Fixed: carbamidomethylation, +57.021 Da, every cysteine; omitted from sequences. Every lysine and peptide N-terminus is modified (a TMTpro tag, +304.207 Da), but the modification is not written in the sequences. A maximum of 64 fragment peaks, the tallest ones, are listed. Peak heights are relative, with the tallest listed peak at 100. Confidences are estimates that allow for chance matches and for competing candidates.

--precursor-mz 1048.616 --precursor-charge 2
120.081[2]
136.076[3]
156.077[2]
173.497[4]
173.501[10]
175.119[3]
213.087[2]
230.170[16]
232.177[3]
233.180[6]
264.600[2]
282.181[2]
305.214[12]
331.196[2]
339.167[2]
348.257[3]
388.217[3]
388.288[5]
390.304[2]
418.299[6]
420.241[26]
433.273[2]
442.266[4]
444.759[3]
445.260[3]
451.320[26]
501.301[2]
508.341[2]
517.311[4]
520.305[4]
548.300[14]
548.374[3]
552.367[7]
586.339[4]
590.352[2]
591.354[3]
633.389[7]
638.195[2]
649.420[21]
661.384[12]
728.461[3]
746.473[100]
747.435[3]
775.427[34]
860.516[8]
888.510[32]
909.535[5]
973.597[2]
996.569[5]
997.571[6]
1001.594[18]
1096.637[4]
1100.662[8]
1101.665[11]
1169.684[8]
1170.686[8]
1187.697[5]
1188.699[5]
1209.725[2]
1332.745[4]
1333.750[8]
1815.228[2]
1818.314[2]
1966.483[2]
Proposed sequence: DQLNIIVSYPPTK [very high]
PTMs: only the fixed ones
Calculated mass: 2095.2174 Da
Explained intensity: 76%
Backbone bonds with an ion: 12 of 12
Species: Rattus norvegicus
Observed mass: 2095.217 Da
Order not fixed by the main ion series: none
Identified fragments: 746.473 [y4], 775.427 [b4], 888.510 [b5], 451.320 [y1], 420.241 [b1], 649.420 [y3], 1001.594 [b6], 548.300 [b2], 661.384 [b3], 305.214 [tag ion], 1101.665 [b7 13C], 1170.686 [b8-18 13C], 1100.662 [b7], 860.516 [a5], 1169.684 [b8-18], 552.367 [y2], 633.389 [a3], 997.571 [y6 13C], 1188.699 [b8 13C], 909.535 [y5], 1187.697 [b8], 996.569 [y6], 520.305 [a2], 1332.745 [b9-18], 136.076 [imm. Y], 747.435 [a4], 728.461 [y4-18], 973.597 [a6]

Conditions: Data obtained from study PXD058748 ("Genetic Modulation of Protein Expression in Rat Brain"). The sample material stems from Rattus norvegicus. The peptides come from proteins digested with trypsin. Setup: Orbitrap Fusion, HCD.